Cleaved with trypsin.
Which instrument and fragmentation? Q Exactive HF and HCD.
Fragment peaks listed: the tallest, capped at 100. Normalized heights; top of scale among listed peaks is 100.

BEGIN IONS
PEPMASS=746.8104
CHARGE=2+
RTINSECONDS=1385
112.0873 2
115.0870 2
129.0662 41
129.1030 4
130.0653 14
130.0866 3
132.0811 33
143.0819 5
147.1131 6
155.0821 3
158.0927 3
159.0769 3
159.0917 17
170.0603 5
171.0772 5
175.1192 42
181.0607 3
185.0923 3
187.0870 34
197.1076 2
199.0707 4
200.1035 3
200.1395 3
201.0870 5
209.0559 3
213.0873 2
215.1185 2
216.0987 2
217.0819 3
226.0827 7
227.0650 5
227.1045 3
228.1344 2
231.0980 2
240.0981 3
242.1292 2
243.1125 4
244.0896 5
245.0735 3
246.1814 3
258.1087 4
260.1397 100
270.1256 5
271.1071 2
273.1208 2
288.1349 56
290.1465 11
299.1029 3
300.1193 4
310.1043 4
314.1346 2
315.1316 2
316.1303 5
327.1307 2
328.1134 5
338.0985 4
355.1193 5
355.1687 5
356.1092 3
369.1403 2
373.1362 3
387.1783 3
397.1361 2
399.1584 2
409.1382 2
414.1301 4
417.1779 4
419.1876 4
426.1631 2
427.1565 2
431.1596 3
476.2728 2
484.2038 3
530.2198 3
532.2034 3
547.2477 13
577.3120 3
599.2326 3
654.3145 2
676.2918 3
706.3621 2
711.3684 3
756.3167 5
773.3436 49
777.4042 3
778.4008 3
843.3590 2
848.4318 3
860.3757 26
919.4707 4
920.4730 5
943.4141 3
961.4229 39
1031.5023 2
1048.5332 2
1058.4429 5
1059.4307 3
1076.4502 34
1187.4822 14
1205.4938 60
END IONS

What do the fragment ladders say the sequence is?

A neutral mass of 1491.606 Da follows from the precursor at m/z 746.8104 with charge 2+.

y ladder, starting at 19.018 for water plus a proton, read from the C-terminus:
y1 175.1192: +156.1014 = R
y2 290.1465: +115.0273 = D
y3 419.1876: +129.0411 = E
y4 547.2477: +128.0601 = Q
y5 676.2918: +129.0441 = E
y6 773.3436: +97.0518 = P
y7 860.3757: +87.0321 = S
y8 961.4229: +101.0472 = T
y9 1076.4502: +115.0273 = D
y10 1205.4938: +129.0436 = E
From the last y ion up to MH+: 287.12 = a gap (could be T + W, in either order)

We read the b series from the N-terminus, starting from a proton (1.007):
b2 288.1349: +287.1276 = a gap (could be M + R, or T + W, in either order)
b3 417.1779: +129.0430 = E
b4 532.2034: +115.0255 = D

Together the steps give [287.1276 Da]EDTSPEQEDR, with each open stretch written as its mass.

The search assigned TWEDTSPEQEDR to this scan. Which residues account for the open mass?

287.1276: TW, 287.127 by calculation
The whole peptide comes to 1491.611 Da, against 1491.606 measured.

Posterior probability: 99%
Labelled peaks: immonium R-NH3 112.09, y1-NH3 158.09, immonium W 159.09, y1 175.12, SP internal 185.09, DT-H2O internal 199.07, DT internal 217.08, PE internal 227.10, EQ-H2O internal 240.10, EQ internal 258.11, a2 260.14, b2-H2O 270.13, y2-NH3 273.12, b2 288.13, y2 290.15, SPE internal 314.13, WE internal 316.13, QED internal 373.14, y6^2 387.18, b3 417.18, y3 419.19, WED internal 431.16, PEQE internal 484.20, y4-NH3 530.22, b4 532.20, y4 547.25, PEQED internal 599.23, y5 676.29, y6-NH3 756.32, y6 773.34, y7 860.38, y8-H2O 943.41, y8 961.42, y9-H2O 1058.44, y9-NH3 1059.43, y9 1076.45, y10-H2O 1187.48, y10 1205.49